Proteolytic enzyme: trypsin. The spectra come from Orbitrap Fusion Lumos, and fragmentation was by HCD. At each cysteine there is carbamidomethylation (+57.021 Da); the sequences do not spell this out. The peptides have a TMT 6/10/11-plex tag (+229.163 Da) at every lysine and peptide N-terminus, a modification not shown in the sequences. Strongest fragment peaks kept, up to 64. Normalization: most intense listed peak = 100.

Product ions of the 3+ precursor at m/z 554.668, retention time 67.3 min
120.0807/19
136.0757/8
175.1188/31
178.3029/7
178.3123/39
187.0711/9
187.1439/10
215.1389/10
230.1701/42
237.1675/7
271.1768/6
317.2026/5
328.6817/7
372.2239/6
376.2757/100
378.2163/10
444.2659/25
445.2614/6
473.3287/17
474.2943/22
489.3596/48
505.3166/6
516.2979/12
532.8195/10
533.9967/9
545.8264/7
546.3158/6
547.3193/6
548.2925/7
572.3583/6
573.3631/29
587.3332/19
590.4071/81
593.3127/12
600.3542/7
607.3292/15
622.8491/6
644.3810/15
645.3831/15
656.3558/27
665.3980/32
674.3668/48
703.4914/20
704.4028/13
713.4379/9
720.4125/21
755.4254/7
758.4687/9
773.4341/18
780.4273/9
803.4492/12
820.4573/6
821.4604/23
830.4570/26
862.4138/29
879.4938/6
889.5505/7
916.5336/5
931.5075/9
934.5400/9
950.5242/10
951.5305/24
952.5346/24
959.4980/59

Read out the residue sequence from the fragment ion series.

The precursor at m/z 554.668, charge 3+, has a neutral mass of 1660.982 Da.

y series from the C-terminal end, starting value H2O + H+ (19.018):
y1 376.2757: +357.2579 = K(+229.16)
y2 489.3596: +113.0839 = L/I
y3 590.4071: +101.0475 = T
y4 703.4914: +113.0843 = L/I
y6 889.5505: +186.0591 = a mass that would fit A + D, or E + G
From the end of the y ladder to the whole peptide (MH+): 772.44 = a gap that this step does not resolve

From a start of one proton (1.007), the b ions read from the N-terminal end:
b2 445.2614: +444.2541 = a mass that would fit N + T, or Q + S, after taking off the terminal +229.16
b3 516.2979: +71.0365 = A
b4 587.3332: +71.0353 = A
b5 674.3668: +87.0336 = S
b6 773.4341: +99.0673 = V
b7 830.4570: +57.0229 = G
b8 959.4980: +129.0410 = E

Together the steps give <gap 444.2541>AASVGELTLK, with each open stretch written as its mass. Read L as L or I.

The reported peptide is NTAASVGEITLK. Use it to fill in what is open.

The gap of 444.2541 is [TMT6plex]-NT, calculated 444.254.
The peptide's calculated mass is 1660.977 Da.

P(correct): 99%
Fragment ions:
mz,ion
376.2757,y1
590.4071,y3
959.4980,b8
674.3668,b5
489.3596,y2
230.1701,cleaved tag
656.3558,b5-H2O
830.4570,b7
703.4914,y4
587.3332,b4
773.4341,b6
516.2979,b3
187.1439,int. IT-CO
215.1389,int. IT
187.0711,int. GE
931.5075,a8
755.4254,b6-H2O
889.5505,y6
445.2614,b2